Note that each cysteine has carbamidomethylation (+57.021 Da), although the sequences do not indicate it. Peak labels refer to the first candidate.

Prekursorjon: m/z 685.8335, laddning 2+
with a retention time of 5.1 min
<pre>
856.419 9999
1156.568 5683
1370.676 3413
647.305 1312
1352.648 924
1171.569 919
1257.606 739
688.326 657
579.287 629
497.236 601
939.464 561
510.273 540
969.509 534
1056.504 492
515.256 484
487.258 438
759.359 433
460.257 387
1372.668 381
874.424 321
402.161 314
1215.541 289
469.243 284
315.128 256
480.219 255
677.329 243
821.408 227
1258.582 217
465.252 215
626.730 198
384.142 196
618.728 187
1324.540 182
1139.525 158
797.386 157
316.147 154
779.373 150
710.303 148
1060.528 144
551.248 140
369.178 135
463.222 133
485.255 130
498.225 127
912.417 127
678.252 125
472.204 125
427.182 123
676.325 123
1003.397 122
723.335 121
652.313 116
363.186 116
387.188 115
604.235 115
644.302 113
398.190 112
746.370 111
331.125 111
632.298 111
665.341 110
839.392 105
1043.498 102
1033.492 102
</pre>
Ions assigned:
363.19 y3
688.33 y7
759.36 y8
856.42 y9
969.51 y10
485.26 y10^2+
1171.57 y12
315.13 b3
402.16 b4
515.26 b5
797.39 b9
839.39 y9-17
497.24 b5-18
498.23 b5-17
723.34 b8-17
779.37 b9-18
677.33 precursor-17^2+
331.13 internal-QDS
Match: AQDSLPAGGNPSEK
Confidence: 0.99
Modifications: none
Formula: C56H91N17O23
Error: +3.7 ppm
Bond coverage: 8 of 13
Neutral mass: 1369.652 Da
Order taken from the database: A1-Q2, N10-P11, S12-K14

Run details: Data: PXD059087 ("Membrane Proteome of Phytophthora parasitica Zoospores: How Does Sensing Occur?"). The specimen is from Phytophthora nicotianae. The digesting enzyme was trypsin. These spectra were measured on timsTOF Pro.